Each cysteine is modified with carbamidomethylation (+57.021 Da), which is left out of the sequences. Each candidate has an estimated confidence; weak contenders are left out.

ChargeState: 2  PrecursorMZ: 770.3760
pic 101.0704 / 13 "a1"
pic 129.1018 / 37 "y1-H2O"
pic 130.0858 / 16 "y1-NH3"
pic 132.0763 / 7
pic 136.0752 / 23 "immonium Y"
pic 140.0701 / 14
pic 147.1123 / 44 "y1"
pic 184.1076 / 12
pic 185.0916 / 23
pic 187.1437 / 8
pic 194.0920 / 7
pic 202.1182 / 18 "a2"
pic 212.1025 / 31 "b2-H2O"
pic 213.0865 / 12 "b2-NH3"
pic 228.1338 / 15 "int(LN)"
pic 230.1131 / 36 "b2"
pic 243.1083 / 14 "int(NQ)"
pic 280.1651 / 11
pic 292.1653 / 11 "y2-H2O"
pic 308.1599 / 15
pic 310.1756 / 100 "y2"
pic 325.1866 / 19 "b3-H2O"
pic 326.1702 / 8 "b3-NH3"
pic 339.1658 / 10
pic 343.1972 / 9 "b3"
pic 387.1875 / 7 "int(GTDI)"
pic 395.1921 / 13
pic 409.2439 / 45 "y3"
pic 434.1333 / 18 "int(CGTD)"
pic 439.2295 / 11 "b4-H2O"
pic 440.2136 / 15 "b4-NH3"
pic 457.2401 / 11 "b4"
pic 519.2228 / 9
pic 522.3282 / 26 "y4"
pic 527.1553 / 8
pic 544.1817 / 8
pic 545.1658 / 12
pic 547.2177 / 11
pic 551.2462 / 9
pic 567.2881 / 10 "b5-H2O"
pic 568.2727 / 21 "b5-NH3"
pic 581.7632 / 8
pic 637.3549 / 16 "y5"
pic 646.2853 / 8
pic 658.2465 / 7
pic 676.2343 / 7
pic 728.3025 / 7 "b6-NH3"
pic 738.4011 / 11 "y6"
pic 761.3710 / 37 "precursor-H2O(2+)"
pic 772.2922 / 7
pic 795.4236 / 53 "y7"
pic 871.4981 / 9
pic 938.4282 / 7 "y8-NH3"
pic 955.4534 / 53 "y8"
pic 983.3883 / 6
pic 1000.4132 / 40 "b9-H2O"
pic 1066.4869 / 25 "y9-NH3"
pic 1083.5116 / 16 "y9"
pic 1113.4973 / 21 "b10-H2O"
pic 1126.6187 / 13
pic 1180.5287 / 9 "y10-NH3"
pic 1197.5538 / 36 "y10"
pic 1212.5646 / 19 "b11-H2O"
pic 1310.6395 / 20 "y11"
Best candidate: QTLNQCGTDIVYK
Confidence: almost certain
Molecular formula: C65H106N18O23S
Monoisotopic mass: 1538.7399 Da
Intensity explained: 79%
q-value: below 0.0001

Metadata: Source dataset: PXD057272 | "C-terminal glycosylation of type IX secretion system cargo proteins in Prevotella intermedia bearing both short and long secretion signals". The sample comes from Prevotella intermedia ATCC 25611 = DSM 20706. enzyme=trypsin. Note that the instrument was Orbitrap Fusion Lumos.